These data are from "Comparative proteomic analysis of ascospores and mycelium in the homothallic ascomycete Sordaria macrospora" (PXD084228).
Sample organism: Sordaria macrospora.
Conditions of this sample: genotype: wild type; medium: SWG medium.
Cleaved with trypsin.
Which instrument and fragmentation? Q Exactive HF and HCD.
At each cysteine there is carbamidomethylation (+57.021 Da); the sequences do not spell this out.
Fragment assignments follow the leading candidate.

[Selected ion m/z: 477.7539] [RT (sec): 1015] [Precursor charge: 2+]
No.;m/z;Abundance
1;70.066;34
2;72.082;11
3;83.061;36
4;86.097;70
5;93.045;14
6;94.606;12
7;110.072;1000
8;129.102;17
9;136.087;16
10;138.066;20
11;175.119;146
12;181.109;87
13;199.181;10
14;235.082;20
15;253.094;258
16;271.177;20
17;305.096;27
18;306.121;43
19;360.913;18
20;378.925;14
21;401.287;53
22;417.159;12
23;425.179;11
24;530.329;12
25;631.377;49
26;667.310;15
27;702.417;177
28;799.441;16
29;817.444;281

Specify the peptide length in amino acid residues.
The peptide is 8 residues long.

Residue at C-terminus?
R, that is, arginine.

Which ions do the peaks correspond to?
175.12: y1 +R | 401.29: y3 +LI | 530.33: y4 +E | 631.38: y5 +T | 702.42: y6 +A | 817.44: y7 +D | 253.09: b2 +HD | 425.18: b4 +AT | 667.31: b6 +EL | 271.18: y2-NH3 | 799.44: y7-H2O | 235.08: b2-H2O | 306.12: b3-H2O | 417.16: internal-DATE | 86.10: imm(L/I) | 110.07: imm(H)

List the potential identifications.
HDATELIR
Certainty: 0.99